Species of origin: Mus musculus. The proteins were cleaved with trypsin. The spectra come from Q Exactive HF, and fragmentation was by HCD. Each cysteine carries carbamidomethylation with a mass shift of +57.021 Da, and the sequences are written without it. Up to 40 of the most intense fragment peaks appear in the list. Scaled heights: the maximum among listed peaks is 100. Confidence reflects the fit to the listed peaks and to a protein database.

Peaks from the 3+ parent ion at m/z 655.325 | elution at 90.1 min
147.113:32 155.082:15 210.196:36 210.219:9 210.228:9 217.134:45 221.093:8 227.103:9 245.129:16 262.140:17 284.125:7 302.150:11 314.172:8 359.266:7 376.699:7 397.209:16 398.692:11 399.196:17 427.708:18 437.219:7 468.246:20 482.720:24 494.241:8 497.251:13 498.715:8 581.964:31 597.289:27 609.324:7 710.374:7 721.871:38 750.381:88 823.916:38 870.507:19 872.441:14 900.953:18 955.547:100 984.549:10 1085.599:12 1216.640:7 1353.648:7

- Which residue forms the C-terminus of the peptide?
  Lysine, i.e. K.

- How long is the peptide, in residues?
  17 residues in total.

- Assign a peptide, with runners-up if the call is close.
    YGPFGPEMTNPLREIDK (99%)

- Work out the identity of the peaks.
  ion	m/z
y1	147.11
b2	221.09
y2	262.14
internal GPE	284.13
internal GPF	302.15
y15³⁺	581.96
y12²⁺	721.87
y13²⁺	750.38
y14²⁺	823.92
y7	870.51
y15²⁺	872.44
y16²⁺	900.95
y8	984.55
y9	1085.60
y10	1216.64